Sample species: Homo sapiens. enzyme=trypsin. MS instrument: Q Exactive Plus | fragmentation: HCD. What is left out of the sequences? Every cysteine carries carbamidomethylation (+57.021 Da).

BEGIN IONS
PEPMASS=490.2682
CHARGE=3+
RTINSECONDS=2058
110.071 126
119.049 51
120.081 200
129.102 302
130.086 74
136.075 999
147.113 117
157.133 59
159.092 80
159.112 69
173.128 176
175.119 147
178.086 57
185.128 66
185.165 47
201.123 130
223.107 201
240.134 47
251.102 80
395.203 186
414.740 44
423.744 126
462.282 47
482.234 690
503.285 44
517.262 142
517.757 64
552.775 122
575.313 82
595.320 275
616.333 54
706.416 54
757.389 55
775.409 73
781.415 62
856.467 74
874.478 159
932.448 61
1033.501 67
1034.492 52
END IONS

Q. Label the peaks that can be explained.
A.
175.12: y1
395.20: y3
482.23: y4
595.32: y5
781.42: y7
240.13: b2
775.41: b7
874.48: b8
223.11: b2-17
856.47: b8-18
173.13: internal IS-28
201.12: internal IS
110.07: Imm-H
136.08: Imm-Y

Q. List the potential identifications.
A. (-17.03)-QKIHPTSVISGYR, probability 99%

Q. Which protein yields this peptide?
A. T-complex protein 1 subunit alpha (TCP1, P17987), residues 110 to 122.